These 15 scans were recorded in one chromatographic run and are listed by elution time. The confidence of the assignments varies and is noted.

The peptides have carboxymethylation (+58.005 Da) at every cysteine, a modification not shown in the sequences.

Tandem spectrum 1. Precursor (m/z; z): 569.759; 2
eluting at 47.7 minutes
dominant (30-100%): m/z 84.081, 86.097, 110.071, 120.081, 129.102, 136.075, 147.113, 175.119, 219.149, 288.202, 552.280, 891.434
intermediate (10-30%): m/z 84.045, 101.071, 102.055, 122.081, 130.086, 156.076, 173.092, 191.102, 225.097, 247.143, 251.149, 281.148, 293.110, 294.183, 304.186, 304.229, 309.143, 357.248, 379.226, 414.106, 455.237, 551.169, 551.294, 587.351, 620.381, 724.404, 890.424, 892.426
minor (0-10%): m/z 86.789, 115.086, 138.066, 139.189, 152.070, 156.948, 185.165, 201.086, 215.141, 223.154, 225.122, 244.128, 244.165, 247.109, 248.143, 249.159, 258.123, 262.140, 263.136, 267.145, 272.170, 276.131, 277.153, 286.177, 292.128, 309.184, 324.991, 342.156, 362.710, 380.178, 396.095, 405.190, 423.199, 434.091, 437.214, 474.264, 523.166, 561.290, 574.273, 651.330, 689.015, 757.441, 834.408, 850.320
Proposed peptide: CDHHIADLR as its M+1 isotope
Assignment confidence: 0.95
Monoisotopic mass: 1136.5033 Da
Assigned peaks:
- y2, 288.20
- H immonium, 110.07
- y1, 175.12
- L/I immonium, 86.10
- y5++, 294.18
- y6, 724.40
- b3, 414.11
- y5, 587.35
- b4, 551.17
- y4, 474.26
- b7, 850.32
- int(HIAD), 437.21
- y6++, 362.71
- b3-H2O, 396.10

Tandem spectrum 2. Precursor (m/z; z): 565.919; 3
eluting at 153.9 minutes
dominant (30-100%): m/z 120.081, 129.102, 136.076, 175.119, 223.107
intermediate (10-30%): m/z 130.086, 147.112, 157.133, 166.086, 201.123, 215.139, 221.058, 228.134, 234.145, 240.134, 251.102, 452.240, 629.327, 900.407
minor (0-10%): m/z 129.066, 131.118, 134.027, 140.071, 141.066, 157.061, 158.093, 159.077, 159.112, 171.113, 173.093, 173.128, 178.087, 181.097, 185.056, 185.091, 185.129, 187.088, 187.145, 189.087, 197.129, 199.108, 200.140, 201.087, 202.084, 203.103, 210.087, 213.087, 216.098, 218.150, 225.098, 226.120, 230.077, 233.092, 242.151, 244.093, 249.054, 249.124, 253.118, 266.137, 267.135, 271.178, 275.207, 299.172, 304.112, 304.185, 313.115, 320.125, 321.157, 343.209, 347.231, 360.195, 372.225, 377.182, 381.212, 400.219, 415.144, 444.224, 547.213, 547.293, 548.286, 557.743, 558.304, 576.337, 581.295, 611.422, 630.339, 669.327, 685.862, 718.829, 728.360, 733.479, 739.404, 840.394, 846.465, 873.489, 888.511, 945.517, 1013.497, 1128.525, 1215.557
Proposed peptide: SYETSDLCYTAEKK
Assignment confidence: 0.99
Monoisotopic mass: 1694.7345 Da
Peptide ends: one end was not made by the enzyme
Assigned peaks:
- a2, 223.11
- Y immonium, 136.08
- y1-H2O, 129.10
- y1, 147.11
- b2, 251.10
- y7, 900.41
- y1-NH3, 130.09
- y6, 739.40
- y2, 275.21
- y5, 576.34
- y10, 1215.56
- y8, 1013.50
- b2-H2O, 233.09
- y9, 1128.53
- int(TSD), 304.11

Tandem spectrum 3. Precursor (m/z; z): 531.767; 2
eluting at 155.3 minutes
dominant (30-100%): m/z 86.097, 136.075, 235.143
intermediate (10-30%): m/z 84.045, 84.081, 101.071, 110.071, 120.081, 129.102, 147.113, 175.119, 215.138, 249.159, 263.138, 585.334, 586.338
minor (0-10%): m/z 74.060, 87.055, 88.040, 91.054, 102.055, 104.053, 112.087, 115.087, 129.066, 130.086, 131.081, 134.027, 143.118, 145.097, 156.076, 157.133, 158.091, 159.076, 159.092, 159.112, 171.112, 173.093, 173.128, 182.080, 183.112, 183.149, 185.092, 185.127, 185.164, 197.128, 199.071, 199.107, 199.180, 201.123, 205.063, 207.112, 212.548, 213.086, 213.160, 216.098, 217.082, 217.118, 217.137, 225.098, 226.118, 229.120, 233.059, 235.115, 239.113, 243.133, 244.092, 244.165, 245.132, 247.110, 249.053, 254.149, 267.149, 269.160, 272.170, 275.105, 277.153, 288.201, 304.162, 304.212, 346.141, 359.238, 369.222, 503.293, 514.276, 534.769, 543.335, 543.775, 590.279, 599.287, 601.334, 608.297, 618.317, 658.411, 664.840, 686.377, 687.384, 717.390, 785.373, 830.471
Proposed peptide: ACLVDQSLR
Assignment confidence: 0.70
Assigned peaks:
- L/I immonium, 86.10
- y1, 175.12
- Q immonium, 101.07
- Q-NH3 immonium, 84.05
- b2, 233.06
- a2, 205.06
- y5, 618.32
- y6, 717.39
- y1-NH3, 158.09
- y2, 288.20
- D immonium, 88.04
- y4, 503.29
- y7, 830.47
- b3, 346.14
- R-NH3 immonium, 112.09

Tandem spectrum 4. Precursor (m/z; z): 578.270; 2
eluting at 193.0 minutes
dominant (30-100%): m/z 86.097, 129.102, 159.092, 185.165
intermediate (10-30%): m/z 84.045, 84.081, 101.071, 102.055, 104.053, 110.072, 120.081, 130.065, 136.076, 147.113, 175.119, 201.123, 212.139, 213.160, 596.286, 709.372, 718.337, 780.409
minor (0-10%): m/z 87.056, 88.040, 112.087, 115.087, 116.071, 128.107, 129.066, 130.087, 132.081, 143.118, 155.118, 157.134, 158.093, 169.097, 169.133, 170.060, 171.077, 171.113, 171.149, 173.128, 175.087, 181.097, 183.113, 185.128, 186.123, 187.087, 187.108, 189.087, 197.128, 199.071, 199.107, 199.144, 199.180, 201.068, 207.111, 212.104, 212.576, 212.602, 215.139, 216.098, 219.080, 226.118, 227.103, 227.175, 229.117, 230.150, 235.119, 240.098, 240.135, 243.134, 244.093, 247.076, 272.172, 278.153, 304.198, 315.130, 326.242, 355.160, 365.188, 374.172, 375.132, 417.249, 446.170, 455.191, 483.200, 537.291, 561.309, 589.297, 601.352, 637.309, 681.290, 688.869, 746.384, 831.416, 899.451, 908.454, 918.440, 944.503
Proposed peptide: MDQAIIFCR as its M+1 isotope
Assignment confidence: 0.80
Assigned peaks:
- L/I immonium, 86.10
- Q immonium, 101.07
- F immonium, 120.08
- Q-NH3 immonium, 84.05
- y1, 175.12
- M immonium, 104.05
- y4, 596.29
- y5, 709.37
- y6, 780.41
- y3, 483.20
- b3, 375.13
- b2, 247.08
- b4, 446.17
- int(DQA), 315.13
- y1-NH3, 158.09
- D immonium, 88.04
- R-NH3 immonium, 112.09
- y7, 908.45
- a2, 219.08

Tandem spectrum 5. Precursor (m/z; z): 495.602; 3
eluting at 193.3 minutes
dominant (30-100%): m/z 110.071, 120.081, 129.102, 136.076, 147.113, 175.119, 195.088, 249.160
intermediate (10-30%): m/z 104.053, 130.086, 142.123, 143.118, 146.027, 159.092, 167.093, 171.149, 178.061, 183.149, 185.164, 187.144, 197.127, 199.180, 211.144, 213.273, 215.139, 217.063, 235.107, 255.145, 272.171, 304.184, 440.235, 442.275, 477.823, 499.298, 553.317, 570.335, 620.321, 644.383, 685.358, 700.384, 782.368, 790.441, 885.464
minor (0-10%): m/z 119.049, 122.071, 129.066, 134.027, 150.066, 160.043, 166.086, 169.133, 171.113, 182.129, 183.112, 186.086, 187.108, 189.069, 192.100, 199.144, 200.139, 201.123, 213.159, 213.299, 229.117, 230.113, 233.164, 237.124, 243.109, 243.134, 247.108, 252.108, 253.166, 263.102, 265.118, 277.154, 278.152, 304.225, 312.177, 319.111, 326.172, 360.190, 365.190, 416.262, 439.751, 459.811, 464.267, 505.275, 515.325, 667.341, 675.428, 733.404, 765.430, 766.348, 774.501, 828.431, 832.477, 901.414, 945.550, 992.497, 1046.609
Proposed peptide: GHGLKPLDIEFMK
Assignment confidence: 0.95
Monoisotopic mass: 1483.7857 Da
Peptide ends: one end was not made by the enzyme
Assigned peaks:
- F immonium, 120.08
- y1-H2O, 129.10
- H immonium, 110.07
- y1, 147.11
- b2, 195.09
- y1-NH3, 130.09
- a2, 167.09
- M immonium, 104.05
- y6, 782.37
- y8, 992.50
- y2, 278.15
- y5, 667.34
- b3, 252.11
- b4, 365.19
- int(PLD), 326.17

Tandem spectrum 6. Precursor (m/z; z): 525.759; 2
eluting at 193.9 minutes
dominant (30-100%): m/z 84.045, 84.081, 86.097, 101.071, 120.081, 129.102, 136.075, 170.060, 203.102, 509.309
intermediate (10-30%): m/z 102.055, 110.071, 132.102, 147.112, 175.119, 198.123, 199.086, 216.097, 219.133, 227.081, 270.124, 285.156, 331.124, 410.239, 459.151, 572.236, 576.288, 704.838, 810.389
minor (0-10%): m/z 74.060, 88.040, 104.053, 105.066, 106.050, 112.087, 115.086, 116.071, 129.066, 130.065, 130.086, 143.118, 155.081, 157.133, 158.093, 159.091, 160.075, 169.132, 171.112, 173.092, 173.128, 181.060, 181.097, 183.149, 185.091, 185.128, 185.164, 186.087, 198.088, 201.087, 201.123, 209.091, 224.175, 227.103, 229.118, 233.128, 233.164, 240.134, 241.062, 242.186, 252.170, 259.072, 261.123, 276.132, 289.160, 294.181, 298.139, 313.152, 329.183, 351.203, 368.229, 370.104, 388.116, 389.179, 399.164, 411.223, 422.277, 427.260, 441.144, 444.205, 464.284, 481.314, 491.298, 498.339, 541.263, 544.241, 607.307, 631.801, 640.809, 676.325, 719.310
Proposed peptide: SQDLPYQSL
Assignment confidence: 0.75
Assigned peaks:
- L/I immonium, 86.10
- Y immonium, 136.08
- Q-NH3 immonium, 84.05
- Q immonium, 101.07
- b3, 331.12
- y2, 219.13
- b2, 216.10
- y1, 132.10
- int(PYQ), 389.18
- y2-H2O, 201.12
- b2-H2O, 198.09
- y3-H2O, 329.18
- b4, 444.21
- b5, 541.26
- y5, 607.31
- D immonium, 88.04

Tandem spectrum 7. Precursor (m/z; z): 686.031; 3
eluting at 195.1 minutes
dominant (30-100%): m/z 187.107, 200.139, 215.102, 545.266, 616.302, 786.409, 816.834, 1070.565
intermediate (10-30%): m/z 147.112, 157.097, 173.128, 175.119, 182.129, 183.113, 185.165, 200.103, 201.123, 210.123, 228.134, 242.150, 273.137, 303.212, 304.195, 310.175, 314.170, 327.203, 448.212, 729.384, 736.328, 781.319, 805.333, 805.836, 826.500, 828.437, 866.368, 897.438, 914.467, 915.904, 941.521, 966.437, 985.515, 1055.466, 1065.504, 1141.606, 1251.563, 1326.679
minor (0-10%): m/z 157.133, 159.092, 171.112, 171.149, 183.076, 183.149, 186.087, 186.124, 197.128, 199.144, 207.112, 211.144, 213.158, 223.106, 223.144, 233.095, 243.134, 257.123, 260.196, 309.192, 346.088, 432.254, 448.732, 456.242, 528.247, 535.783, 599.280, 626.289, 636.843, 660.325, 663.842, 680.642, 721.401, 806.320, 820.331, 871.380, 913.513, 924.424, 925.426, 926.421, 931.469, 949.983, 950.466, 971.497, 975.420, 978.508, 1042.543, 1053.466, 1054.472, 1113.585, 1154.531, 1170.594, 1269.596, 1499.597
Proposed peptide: VGSSMRPLLEAQGLAPSGER as its M+1 isotope
Assignment confidence: 0.99
Monoisotopic mass: 2054.0579 Da
Assigned peaks:
- y5, 545.27
- y8, 786.41
- y6, 616.30
- b10, 1070.57
- y7, 729.38
- y1, 175.12
- int(LEA), 314.17
- y9, 914.47
- b9, 941.52
- b11, 1141.61
- int(GLA), 242.15
- b2, 157.10
- b8, 828.44
- b13, 1326.68
- y4, 448.21
- y5++, 273.14
- y9-NH3, 897.44
- y19++, 978.51
- b13++, 663.84
- int(AQG), 257.12
- y9-H2O++, 448.73
- b10++, 535.78
- y6-NH3, 599.28
- y18++, 949.98

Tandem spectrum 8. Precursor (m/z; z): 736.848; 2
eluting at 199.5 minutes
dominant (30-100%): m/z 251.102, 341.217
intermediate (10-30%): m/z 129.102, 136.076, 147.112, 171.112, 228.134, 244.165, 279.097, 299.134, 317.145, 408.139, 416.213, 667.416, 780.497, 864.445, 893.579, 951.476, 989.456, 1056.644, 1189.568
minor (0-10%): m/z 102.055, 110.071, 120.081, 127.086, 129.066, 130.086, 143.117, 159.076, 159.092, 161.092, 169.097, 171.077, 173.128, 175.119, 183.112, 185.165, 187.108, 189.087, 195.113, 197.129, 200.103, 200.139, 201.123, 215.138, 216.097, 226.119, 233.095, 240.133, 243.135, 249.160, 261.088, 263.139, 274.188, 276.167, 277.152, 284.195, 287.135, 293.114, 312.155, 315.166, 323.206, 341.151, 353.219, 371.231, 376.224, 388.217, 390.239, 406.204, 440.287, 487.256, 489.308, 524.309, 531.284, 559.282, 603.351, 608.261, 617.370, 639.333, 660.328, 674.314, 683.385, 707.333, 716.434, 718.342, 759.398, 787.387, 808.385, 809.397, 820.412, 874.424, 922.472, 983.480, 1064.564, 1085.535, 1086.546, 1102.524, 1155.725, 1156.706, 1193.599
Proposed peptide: DYELSPQDYTLK as its M+1 isotope
Assignment confidence: 0.99
Monoisotopic mass: 1470.6878 Da
Assigned peaks:
- a2, 251.10
- b2, 279.10
- y7, 864.45
- b3, 408.14
- Y immonium, 136.08
- y8, 951.48
- y1-H2O, 129.10
- y1, 147.11
- y9, 1064.56
- b2-H2O, 261.09
- y4, 524.31
- y5, 639.33
- E immonium, 102.06
- y1-NH3, 130.09
- b5, 608.26
- y10, 1193.60
- int(PQDYTL), 718.34

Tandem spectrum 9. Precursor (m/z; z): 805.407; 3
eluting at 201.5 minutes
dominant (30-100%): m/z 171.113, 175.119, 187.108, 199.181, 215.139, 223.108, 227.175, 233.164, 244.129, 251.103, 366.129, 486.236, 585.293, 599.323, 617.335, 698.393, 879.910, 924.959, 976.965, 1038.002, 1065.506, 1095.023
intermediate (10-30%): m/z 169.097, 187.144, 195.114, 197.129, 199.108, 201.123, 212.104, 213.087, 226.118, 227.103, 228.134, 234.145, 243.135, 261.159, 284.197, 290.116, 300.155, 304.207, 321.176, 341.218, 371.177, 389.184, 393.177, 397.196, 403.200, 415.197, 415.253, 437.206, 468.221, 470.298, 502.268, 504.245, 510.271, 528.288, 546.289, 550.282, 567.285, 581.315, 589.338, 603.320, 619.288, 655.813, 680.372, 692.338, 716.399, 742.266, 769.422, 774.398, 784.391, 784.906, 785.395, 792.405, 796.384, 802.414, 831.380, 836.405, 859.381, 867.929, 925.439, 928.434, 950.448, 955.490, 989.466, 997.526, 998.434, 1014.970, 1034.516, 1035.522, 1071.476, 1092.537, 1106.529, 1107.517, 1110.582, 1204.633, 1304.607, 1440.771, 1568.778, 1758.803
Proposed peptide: VAITEDSEPEHGILELETQSSK as its M+2 isotope
Assignment confidence: 0.85
Monoisotopic mass: 2411.1704 Da
Assigned peaks:
- b19-NH3++, 1038.00
- b2, 171.11
- y5, 550.28
- y3, 321.18
- y7, 792.41
- y11, 1204.63
- y9 iso1, 1035.52
- y9, 1034.52
- b3, 284.20
- y2, 234.15
- b10, 1071.48
- y7-H2O, 774.40
- y14++, 784.39

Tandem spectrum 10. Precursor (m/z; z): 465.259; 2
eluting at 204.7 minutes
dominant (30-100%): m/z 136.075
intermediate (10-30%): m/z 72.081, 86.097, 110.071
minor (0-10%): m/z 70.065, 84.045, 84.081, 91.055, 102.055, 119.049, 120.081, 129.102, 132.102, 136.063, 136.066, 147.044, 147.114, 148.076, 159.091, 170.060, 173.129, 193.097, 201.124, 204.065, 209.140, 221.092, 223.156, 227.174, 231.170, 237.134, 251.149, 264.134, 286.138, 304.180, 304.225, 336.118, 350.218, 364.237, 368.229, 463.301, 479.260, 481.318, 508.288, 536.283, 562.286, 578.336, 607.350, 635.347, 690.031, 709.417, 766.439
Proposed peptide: YGDILHVI
Assignment confidence: 0.90
Monoisotopic mass: 928.5018 Da
Peptide ends: one end was not made by the enzyme
Assigned peaks:
- Y immonium, 136.08
- L/I immonium, 86.10
- H immonium, 110.07
- V immonium, 72.08
- y3, 368.23
- int(HV), 237.13
- b2, 221.09
- a2, 193.10
- int(LH), 251.15
- b3, 336.12
- int(DILH), 479.26
- y3-H2O, 350.22
- y7, 766.44
- y2, 231.17
- y1, 132.10
- int(GDI), 286.14
- int(HV-CO), 209.14
- y6, 709.42
- int(LH-CO), 223.16
- b5, 562.29
- int(IL), 227.17
- y4-H2O, 463.30

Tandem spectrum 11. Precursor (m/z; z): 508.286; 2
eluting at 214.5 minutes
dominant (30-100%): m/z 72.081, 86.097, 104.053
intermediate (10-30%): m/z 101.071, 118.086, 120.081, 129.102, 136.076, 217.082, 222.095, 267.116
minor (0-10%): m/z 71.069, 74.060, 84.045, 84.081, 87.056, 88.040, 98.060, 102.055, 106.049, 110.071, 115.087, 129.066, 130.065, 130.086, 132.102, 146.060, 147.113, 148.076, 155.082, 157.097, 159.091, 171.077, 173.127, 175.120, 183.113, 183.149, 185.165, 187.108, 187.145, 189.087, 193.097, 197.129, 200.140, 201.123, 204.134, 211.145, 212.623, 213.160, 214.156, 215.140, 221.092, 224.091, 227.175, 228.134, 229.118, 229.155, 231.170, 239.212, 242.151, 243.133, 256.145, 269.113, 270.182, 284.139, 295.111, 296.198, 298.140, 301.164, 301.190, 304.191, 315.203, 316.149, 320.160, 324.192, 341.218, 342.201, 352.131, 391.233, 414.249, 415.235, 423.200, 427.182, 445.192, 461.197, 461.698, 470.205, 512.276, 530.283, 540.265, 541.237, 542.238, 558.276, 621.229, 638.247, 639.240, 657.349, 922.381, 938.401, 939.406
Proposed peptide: SEVELVQLV
Assignment confidence: 0.80
Could also be: SEVELVQIV, probability 0.10
Assigned peaks under the best match:
- L/I immonium, 86.10
- V immonium, 72.08
- y1, 118.09
- Q immonium, 101.07
- b2, 217.08
- b5, 558.28
- E-H2O immonium, 84.05
- y2, 231.17
- b4, 445.19
- y3-H2O, 341.22
- y3-NH3, 342.20
- a2, 189.09
- b3, 316.15
- b5-H2O, 540.27
- E immonium, 102.06
- b4-H2O, 427.18
- b6, 657.35
- y2-H2O, 213.16
- b3-H2O, 298.14
- a5, 530.28

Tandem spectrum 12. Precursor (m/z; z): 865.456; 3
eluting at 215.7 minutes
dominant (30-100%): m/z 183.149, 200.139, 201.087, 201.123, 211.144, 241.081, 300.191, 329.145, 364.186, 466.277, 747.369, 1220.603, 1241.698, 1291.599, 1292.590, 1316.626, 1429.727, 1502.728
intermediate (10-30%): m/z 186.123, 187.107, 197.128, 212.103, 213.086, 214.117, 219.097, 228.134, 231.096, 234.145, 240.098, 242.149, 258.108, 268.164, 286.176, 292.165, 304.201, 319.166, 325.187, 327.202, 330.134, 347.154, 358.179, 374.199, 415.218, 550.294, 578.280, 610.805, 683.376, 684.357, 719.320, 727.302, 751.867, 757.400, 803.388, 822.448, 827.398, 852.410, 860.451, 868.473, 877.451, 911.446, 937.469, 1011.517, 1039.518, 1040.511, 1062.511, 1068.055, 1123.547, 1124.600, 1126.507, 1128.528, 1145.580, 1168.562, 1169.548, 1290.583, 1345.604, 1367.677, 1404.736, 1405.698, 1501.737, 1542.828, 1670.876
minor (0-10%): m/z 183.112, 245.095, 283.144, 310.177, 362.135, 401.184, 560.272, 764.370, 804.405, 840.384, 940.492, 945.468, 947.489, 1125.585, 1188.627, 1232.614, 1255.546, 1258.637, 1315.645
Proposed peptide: SIVDYKPNLDLLEQQHQLIQEA
Assignment confidence: 0.90
Monoisotopic mass: 2593.3388 Da
Peptide ends: one end was not made by the enzyme
Assigned peaks:
- b2, 201.12
- y2-H2O, 201.09
- y3-H2O, 329.15
- b3, 300.19
- b17++, 1011.52
- b18++, 1068.06
- y6-H2O, 683.38
- b4, 415.22
- b10, 1145.58
- y3, 347.15
- b19++, 1124.60
- int(PNL), 325.19
- b5, 578.28
- y6-NH3, 684.36
- y2, 219.10
- b16++, 947.49
- b20++, 1188.63
- b2-H2O, 183.11
- b5-H2O, 560.27

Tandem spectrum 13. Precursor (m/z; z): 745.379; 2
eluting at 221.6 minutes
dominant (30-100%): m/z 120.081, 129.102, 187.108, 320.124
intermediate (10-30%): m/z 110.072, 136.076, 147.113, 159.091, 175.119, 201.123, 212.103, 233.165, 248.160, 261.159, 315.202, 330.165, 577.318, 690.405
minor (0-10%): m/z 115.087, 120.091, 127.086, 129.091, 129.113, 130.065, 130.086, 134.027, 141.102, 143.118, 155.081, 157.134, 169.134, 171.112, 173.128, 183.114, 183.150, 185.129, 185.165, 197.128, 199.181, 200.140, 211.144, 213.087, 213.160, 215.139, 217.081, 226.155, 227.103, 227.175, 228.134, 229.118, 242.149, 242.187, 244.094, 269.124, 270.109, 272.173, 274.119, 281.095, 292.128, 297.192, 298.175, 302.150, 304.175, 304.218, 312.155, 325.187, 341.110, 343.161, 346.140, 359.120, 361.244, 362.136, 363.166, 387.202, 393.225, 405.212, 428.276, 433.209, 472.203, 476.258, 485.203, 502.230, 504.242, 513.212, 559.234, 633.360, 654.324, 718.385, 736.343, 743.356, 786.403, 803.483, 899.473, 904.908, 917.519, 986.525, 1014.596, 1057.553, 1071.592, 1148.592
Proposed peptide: GDFLASLENDIKPA
Assignment confidence: 0.99
Monoisotopic mass: 1488.7460 Da
Peptide ends: one end was not made by the enzyme
Assigned peaks:
- F immonium, 120.08
- y2, 187.11
- b3, 320.12
- y3, 315.20
- int(SLE), 330.17
- y10, 1057.55
- y9, 986.53
- int(LEND), 472.20
- int(NDI), 343.16
- int(END), 359.12
- y8, 899.47
- int(END-H2O), 341.11
- b4, 433.21
- a4, 405.21
- b5, 504.24
- y3-NH3, 298.18
- int(SLE-H2O), 312.16
- y7, 786.40
- a3, 292.13
- y3-H2O, 297.19

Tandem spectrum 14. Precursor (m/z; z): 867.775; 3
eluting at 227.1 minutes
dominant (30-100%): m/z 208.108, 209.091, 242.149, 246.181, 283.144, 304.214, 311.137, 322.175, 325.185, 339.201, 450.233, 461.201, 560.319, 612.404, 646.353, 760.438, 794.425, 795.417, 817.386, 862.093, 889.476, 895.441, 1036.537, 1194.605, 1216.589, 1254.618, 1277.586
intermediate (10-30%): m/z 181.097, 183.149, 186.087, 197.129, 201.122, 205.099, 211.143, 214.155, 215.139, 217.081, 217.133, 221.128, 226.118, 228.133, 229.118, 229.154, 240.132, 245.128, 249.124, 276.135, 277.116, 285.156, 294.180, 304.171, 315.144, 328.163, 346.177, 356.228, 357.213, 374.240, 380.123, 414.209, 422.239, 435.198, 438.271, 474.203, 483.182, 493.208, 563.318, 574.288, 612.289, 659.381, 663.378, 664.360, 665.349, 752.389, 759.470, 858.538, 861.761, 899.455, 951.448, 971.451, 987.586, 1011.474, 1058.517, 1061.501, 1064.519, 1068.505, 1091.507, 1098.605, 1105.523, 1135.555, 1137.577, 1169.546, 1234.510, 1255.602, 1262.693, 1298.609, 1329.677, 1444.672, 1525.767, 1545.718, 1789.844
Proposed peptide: no reliable match

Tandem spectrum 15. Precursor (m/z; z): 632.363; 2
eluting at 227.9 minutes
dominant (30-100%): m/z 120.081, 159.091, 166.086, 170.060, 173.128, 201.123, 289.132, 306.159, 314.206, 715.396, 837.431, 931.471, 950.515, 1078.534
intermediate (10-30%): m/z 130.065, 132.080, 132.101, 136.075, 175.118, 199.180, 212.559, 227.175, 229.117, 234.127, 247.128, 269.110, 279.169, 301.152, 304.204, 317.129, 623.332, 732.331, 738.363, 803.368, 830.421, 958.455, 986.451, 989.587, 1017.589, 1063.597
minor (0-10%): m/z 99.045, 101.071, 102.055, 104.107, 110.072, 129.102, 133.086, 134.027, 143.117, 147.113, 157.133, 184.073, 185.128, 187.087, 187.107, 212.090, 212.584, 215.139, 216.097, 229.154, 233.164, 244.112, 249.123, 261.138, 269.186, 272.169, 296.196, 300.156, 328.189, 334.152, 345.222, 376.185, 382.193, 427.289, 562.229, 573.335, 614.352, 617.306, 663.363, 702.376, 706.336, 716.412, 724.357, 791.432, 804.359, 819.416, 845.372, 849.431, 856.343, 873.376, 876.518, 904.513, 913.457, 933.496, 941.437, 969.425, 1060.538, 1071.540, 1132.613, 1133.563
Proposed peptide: SLLLVDQLIDL, carrying a sodium ion in place of a proton (+21.982 Da) at an undetermined site
Assignment confidence: 0.90
Assigned peaks:
- b2, 201.12
- a2, 173.13
- y8, 950.52
- y7, 837.43
- b3, 314.21
- y9, 1063.60
- y2, 247.13
- y6, 738.36
- y1, 132.10
- y2-H2O, 229.12
- b9, 1017.59
- y7-H2O, 819.42
- b4, 427.29
- b7, 791.43
- a8, 876.52
- b10, 1132.61
- Q immonium, 101.07
- b8, 904.51
- b3-H2O, 296.20
- y8-NH3, 933.50
- b6, 663.36

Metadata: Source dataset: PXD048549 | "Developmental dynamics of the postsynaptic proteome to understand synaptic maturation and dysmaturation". Species listed for the study: Callithrix jacchus and Mus musculus. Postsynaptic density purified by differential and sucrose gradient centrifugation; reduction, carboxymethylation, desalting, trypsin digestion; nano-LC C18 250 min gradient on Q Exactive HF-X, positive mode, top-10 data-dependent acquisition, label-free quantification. Recorded for this sample: health: normal; time: adult; extract: postsynaptic density fraction. Protease used: trypsin. Fragment spectra were generated by HCD and measured on Q Exactive HF-X.